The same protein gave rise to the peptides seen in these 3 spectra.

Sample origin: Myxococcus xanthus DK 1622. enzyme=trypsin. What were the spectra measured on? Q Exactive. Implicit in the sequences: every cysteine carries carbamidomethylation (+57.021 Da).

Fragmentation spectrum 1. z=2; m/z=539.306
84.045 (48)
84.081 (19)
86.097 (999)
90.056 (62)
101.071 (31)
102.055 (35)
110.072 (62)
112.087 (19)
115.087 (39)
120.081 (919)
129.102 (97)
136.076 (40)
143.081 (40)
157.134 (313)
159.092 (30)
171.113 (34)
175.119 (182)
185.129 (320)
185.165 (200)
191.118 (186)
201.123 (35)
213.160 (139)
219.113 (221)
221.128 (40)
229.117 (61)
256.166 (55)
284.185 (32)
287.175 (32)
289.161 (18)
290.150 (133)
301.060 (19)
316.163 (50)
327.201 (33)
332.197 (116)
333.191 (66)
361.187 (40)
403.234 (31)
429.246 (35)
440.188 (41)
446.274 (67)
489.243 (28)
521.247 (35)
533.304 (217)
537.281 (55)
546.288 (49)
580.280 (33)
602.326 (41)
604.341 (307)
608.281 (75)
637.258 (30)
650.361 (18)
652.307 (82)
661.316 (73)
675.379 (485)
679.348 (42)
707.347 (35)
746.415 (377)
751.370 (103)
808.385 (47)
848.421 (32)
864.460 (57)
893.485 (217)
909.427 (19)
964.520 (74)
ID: LAFAAASLSAR [confident]
Fragment annotation:
* 86.097 = L/I immonium
* 112.087 = R-NH3 immonium
* 115.087 = AA-CO internal
* 120.081 = F immonium
* 143.081 = AA internal
* 157.134 = a2
* 175.119 = y1
* 185.129 = b2
* 191.118 = AF-CO internal
* 201.123 = SL internal
* 219.113 = AF internal
* 290.150 = AFA internal
* 316.163 = y3-NH3
* 332.197 = b3
* 333.191 = y3
* 361.187 = AFAA internal
* 403.234 = b4
* 429.246 = y4-NH3
* 446.274 = y4
* 533.304 = y5
* 604.341 = y6
* 675.379 = y7
* 746.415 = y8
* 893.485 = y9
* 964.520 = y10

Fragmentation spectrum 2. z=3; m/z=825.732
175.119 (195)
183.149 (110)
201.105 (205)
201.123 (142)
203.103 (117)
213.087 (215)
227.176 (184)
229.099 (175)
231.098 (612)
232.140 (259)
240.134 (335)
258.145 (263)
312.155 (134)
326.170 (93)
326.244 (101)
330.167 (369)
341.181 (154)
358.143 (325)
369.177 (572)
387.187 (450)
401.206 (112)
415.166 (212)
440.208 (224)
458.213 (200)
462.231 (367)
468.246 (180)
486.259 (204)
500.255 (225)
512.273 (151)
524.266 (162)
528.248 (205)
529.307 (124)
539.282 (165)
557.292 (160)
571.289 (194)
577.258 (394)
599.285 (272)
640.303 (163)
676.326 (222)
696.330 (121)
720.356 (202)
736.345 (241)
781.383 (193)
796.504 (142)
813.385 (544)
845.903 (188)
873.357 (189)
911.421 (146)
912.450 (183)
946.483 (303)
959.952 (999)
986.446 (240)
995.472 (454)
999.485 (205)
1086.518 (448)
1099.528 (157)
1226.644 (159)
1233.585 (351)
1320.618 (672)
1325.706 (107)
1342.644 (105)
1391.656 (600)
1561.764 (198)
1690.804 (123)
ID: GVTEVAPMEGLASFSSVHVDTEGR [confident]
Fragment annotation:
* 175.119 = y1
* 201.105 = PM-CO internal
* 201.123 = VT internal
* 203.103 = TE-CO internal
* 213.087 = TE-H2O internal
* 229.099 = PM internal
* 231.098 = TE internal
* 232.140 = y2
* 240.134 = b3-H2O
* 258.145 = b3
* 312.155 = VTE-H2O internal
* 330.167 = VTE internal
* 358.143 = PME internal
* 369.177 = b4-H2O
* 387.187 = b4
* 401.206 = TEVA internal
* 415.166 = PMEG internal
* 462.231 = y4
* 468.246 = b5-H2O
* 486.259 = b5
* 528.248 = PMEGL internal
* 539.282 = b6-H2O
* 557.292 = b6
* 577.258 = y5
* 599.285 = PMEGLA internal
* 676.326 = y6
* 696.330 = y13 2+
* 781.383 = y15 2+
* 813.385 = y7
* 845.903 = y16 2+
* 911.421 = y17 2+
* 912.450 = y8
* 959.952 = y18 2+
* 995.472 = y19 2+
* 999.485 = y9
* 1086.518 = y10
* 1233.585 = y11
* 1320.618 = y12
* 1391.656 = y13
* 1561.764 = y15
* 1690.804 = y16

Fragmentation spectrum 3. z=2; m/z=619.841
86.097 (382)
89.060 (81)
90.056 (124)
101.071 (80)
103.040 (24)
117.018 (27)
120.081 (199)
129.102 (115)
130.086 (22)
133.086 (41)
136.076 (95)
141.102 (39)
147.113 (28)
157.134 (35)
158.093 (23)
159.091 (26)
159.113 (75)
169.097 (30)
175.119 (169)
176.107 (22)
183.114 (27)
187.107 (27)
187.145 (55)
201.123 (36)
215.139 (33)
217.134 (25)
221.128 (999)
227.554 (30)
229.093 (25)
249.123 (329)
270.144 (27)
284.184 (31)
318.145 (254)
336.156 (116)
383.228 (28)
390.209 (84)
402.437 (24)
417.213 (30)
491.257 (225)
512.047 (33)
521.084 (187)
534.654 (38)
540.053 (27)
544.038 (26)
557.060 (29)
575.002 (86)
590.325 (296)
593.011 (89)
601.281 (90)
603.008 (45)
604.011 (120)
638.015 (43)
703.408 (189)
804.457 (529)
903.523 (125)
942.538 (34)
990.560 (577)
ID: TFSVTLVTSGAR [confident]
Fragment annotation:
* 86.097 = L/I immonium
* 120.081 = F immonium
* 158.093 = y1-NH3
* 159.113 = SV-CO internal
* 169.097 = SV-H2O internal
* 175.119 = y1
* 183.114 = VT-H2O internal
* 187.107 = SV internal
* 187.145 = TL-CO internal
* 201.123 = VT internal
* 215.139 = TL internal
* 221.128 = a2
* 249.123 = b2
* 318.145 = b3-H2O
* 336.156 = b3
* 390.209 = y4
* 417.213 = b4-H2O
* 491.257 = y5
* 590.325 = y6
* 703.408 = y7
* 804.457 = y8
* 903.523 = y9
* 990.560 = y10

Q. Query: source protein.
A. Bacterial Ig-like domain (Group 1)/fibronectin type III domain protein (MXAN_5837, Q1D049).